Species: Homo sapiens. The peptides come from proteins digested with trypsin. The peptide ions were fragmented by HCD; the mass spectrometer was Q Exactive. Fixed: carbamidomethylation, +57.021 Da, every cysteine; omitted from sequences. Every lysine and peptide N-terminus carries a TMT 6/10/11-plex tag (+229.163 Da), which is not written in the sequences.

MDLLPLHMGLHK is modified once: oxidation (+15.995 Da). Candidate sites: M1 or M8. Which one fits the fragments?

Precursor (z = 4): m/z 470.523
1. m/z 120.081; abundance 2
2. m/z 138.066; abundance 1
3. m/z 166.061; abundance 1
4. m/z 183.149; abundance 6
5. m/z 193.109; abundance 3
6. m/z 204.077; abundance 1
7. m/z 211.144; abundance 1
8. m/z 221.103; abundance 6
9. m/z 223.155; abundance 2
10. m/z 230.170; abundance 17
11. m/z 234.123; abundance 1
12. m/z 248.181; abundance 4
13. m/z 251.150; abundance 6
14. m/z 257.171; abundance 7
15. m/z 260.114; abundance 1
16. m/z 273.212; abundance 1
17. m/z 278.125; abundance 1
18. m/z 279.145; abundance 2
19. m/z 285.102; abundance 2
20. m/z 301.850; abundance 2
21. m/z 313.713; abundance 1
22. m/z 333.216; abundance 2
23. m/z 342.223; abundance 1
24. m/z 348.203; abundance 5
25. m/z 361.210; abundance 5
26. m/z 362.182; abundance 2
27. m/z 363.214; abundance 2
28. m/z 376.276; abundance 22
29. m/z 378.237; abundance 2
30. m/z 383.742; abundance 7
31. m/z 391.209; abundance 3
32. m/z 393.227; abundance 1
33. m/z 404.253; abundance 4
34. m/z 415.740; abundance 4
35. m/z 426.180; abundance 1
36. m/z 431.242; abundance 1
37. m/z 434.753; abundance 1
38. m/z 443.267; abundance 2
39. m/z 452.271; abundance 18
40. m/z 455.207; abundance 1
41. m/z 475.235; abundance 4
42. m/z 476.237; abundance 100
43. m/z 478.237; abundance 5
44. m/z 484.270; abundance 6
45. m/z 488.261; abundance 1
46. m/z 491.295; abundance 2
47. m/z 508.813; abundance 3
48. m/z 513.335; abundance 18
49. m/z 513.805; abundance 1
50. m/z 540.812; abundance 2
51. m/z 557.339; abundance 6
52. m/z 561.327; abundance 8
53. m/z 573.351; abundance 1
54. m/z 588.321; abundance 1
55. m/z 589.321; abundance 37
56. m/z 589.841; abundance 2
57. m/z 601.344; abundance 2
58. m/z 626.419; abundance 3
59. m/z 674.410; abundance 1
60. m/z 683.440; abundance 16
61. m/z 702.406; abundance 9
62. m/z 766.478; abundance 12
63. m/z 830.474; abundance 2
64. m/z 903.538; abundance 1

The site is M8, that is, MDLLPLHM(+15.99)GLHK. Putting the modification on M8 matches b_2 at 476.237, b_3 at 589.321 and b_4 at 702.406; putting it on M1 does not.

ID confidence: 0.99
Peaks accounted for:
183.15	internal LP-CO
211.14	internal LP
223.16	internal LH-CO
230.17	whole tag
251.15	internal LH
257.17	y_2++
285.10	internal HM(+15.99)
313.71	y_3++
333.22	a_1
342.22	y_4++
348.20	internal PLH
361.21	b_1
376.28	y_1
383.74	y_5-CH4SO++
393.23	y_8+++
415.74	y_5++
452.27	y_6-CH4SO++
455.21	internal LHM(+15.99)G
476.24	b_2
484.27	y_6++
508.81	y_7-CH4SO++
513.34	y_2
540.81	y_7++
561.33	a_3
589.32	b_3
626.42	y_3
674.41	a_4
683.44	y_4
702.41	b_4
766.48	y_5-CH4SO
830.47	y_5
903.54	y_6-CH4SO